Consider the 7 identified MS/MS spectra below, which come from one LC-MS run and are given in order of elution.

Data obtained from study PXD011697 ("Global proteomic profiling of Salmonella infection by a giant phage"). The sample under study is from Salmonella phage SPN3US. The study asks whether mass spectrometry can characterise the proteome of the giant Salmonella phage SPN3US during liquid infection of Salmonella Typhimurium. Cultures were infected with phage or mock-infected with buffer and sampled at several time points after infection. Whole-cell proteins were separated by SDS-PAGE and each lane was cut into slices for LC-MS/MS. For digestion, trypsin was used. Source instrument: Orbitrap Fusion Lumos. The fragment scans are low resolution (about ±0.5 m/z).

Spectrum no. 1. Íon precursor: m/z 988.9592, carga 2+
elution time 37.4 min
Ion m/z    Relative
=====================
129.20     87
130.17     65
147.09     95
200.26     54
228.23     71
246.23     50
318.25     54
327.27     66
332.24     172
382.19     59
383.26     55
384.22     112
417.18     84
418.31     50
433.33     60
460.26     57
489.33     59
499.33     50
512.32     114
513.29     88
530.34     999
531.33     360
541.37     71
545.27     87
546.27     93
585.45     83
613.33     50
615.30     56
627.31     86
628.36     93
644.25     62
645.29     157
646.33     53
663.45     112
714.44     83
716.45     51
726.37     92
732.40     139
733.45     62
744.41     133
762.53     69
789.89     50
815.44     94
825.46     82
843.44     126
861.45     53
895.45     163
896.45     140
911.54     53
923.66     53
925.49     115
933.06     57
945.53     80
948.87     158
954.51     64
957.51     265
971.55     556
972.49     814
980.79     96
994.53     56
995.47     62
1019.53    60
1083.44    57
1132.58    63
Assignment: LGTQANNM[Oxidation]HVYSDPTGQK (very high, 99%)
Peak identities:
129.20	y1-H2O
147.09	y1
332.24	y3
382.19	b4-H2O
433.33	y4
512.32	y5-H2O
530.34	y5
531.33	y5 M+1
585.45	b6
627.31	y6-H2O
628.36	y6-NH3
645.29	y6
646.33	y6 M+1
714.44	y7-H2O
732.40	y7
733.45	y7 M+1
895.45	y8
994.53	y9

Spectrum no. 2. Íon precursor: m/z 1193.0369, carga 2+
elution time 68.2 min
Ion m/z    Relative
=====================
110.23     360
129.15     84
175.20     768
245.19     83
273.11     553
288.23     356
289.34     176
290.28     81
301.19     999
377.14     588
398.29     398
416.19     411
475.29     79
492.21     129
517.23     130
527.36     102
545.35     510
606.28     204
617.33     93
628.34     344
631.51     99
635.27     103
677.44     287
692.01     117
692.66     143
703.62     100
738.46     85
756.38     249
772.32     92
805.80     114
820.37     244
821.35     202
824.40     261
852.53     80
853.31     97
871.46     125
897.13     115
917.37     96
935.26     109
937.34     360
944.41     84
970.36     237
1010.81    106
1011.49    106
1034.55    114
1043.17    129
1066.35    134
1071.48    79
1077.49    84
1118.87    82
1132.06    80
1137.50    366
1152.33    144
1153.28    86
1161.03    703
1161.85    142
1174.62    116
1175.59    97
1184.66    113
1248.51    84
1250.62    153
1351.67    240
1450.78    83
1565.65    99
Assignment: HYDEM[Oxidation]KDVTIAELFANDSDR (very high, 99%)
Peak identities:
175.20	y1
273.11	a2
301.19	b2
377.14	y3
398.29	b3-H2O
416.19	b3
475.29	y4-NH3
492.21	y4
517.23	a4
527.36	b4-H2O
545.35	b4
606.28	y5
677.44	y6
820.37	b6
824.40	y7
917.37	b7-H2O
935.26	b7
937.34	y8
1034.55	b8
1043.17	y18 2+
1137.50	y10
1248.51	b10
1250.62	y11
1351.67	y12
1450.78	y13
1565.65	y14

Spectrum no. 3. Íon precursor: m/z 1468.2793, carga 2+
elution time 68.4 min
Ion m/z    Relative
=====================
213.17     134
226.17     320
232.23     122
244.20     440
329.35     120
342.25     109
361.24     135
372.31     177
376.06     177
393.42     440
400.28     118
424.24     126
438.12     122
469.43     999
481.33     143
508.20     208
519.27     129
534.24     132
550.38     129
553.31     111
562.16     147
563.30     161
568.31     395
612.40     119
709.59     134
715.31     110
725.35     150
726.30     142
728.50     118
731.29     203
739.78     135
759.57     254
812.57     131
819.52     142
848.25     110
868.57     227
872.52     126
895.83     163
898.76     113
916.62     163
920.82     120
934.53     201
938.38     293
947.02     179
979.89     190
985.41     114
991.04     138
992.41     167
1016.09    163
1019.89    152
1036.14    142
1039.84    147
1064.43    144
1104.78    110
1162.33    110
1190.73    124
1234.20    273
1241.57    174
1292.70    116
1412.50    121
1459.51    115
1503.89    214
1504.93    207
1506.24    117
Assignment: VLEITGPHSYEQVLQHVHHYVPKPK (very high, 99%)
Peak identities:
213.17	b2
226.17	y2-H2O
244.20	y2
342.25	b3
372.31	y3
469.43	y4
550.38	y5-H2O
568.31	y5
731.29	y6
819.52	a8
868.57	y7
916.62	b9-H2O or b16 2+
934.53	b9
1104.78	y9
1162.33	y19 2+
1190.73	y20 2+
1241.57	y10
1459.51	prec-H2O 2+

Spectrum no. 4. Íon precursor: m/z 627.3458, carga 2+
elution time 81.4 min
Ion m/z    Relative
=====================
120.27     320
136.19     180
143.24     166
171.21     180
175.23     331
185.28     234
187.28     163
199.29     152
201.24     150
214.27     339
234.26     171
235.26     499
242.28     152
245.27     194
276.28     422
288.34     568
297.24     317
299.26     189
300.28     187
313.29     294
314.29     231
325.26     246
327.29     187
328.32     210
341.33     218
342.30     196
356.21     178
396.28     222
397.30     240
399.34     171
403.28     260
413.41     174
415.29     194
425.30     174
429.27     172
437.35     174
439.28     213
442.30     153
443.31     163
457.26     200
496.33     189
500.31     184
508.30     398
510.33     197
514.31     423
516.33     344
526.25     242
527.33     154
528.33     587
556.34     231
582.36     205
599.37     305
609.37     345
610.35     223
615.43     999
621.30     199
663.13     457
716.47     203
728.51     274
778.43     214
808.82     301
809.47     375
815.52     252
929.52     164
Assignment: [Gln->pyro-Glu]-QNVNSIVIDLR (very high, 99%)
Peak identities:
175.23	y1
288.34	y2
297.24	a3
325.26	b3
403.28	y3
439.28	b4
508.30	b5-H2O
516.33	y4
526.25	b5
615.43	y5
621.30	b6-H2O
728.51	y6
815.52	y7
929.52	y8

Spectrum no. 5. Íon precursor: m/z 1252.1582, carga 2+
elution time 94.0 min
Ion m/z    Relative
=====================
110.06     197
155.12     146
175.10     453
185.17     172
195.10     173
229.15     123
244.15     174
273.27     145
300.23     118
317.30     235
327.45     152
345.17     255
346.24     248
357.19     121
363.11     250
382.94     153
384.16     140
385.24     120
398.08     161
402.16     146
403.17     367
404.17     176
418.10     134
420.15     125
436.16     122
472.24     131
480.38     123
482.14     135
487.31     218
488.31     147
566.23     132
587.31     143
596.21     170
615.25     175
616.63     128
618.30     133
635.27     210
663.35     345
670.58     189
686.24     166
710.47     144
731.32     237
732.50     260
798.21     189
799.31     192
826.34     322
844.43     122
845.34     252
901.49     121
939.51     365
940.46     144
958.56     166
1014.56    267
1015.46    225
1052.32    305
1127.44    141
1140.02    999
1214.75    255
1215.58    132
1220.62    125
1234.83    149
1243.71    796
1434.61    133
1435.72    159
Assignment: QPHGPYYLLGYSLGGTLAQGIAAR (very high, 99%)
Peak identities:
110.06	imm H
175.10	y1
229.15	y2-NH3
300.23	y3-NH3
317.30	y3
345.17	b3-H2O
363.11	b3
402.16	b4-H2O
403.17	b4-NH3
420.15	b4
487.31	y5
615.25	y6
663.35	b6-NH3
686.24	y7
799.31	y8
826.34	b7-NH3
939.51	b8-NH3 or y10-H2O
1014.56	y11
1052.32	b9-NH3
1127.44	y12
1140.02	y22 2+
1214.75	y13
1215.58	y13 M+1
1434.61	y15

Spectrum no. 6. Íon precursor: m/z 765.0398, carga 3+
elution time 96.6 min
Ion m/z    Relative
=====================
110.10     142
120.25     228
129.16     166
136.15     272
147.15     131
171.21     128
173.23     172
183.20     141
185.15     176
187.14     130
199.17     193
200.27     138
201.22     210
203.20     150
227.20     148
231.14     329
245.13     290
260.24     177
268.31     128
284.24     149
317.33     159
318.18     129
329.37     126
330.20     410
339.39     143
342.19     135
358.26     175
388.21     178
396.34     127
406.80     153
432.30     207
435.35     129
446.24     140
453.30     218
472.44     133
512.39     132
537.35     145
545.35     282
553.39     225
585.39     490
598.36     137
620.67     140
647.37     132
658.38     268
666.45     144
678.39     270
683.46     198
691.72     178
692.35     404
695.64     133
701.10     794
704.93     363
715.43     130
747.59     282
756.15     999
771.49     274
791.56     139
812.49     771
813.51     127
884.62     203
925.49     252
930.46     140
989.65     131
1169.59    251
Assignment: DDVMGESLYNPM[Oxidation]LPGIVADLK (very high, 98%)
Peak identities:
129.16	y1-H2O
136.15	imm Y
147.15	y1
231.14	b2
260.24	y2
330.20	b3
358.26	y7 2+ or y3-NH3
406.80	y8 2+
446.24	y4
545.35	y5
585.39	y11 2+
647.37	b6
658.38	y6
715.43	y7
812.49	y8
813.51	y8 M+1
925.49	y9
1169.59	y11

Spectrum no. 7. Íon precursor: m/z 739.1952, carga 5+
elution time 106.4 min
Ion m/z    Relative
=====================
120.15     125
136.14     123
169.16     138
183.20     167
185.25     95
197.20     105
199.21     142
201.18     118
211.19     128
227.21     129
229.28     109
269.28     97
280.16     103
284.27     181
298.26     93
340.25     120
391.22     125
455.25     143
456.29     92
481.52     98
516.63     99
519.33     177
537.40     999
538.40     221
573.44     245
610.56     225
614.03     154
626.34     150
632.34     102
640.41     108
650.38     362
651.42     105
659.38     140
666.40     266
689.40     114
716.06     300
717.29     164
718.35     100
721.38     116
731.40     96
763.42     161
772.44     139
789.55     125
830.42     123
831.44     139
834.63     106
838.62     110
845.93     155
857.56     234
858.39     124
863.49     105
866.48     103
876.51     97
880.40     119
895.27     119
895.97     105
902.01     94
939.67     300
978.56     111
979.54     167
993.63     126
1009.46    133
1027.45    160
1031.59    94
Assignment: IPEVQAALHDAIGDIM[Oxidation]VPVHTGYGSIDLIIPGVHK (high, 90%)
Peak identities:
136.14	imm Y
183.20	a2
211.19	b2
284.27	y2
340.25	b3
519.33	y5-H2O
537.40	y5
538.40	y5 M+1
573.44	b11 2+
650.38	y6
651.42	y6 M+1
716.06	b14 2+
763.42	y7
772.44	b15 2+
845.93	b16 2+
876.51	y8
939.67	b27 3+
993.63	b19 2+